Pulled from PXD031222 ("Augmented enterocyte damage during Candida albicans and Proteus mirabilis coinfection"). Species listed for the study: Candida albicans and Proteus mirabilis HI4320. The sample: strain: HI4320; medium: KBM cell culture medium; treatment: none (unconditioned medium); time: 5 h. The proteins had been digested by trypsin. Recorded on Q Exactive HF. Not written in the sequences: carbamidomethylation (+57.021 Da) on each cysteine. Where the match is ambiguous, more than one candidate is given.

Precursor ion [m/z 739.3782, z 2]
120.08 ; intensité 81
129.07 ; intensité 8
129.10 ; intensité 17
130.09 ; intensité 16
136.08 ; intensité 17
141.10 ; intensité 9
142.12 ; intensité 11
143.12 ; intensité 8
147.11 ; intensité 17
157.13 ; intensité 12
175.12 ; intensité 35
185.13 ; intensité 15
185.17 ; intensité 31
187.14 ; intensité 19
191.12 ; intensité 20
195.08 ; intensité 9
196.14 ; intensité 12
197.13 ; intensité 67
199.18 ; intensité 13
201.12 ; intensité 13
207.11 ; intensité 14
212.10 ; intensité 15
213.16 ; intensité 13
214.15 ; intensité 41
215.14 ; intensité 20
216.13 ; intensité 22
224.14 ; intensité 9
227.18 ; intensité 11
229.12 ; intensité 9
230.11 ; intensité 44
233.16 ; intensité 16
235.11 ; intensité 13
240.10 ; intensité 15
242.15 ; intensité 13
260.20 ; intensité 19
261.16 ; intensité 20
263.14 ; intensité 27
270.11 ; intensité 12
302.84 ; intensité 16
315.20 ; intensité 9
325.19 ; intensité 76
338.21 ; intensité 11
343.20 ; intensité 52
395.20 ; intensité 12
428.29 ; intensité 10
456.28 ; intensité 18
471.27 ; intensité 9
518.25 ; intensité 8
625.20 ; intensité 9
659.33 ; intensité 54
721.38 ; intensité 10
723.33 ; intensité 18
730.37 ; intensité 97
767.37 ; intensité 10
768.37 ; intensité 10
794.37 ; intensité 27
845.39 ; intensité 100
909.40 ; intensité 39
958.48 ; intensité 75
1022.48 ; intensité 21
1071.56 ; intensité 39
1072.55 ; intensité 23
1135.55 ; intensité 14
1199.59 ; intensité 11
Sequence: LTQLLDAGM(+15.99)NVMR (60%) / LTQLLDAGMNVM(+15.99)R (40%)
Localization is not certain.
Protein match: Pyruvate kinase (pykF, B4EWN5)
Protein's organism: Proteus mirabilis
Precursor neutral mass: 1476.742 Da
Fragment annotation, taking the likeliest candidate: y1 at 175.12, a2 at 187.14, b2-H2O at 197.13, b2 at 215.14, a3 at 315.20, b3-H2O at 325.19, b3 at 343.20, a4 at 428.29, b4 at 456.28, y6-CH4SO at 659.33, y6 at 723.33, precursor-H2O^2 at 730.37, y7 at 794.37, y8-CH4SO at 845.39, y8 at 909.40, y9-CH4SO at 958.48, y9 at 1022.48, y10-CH4SO at 1071.56, y10 at 1135.55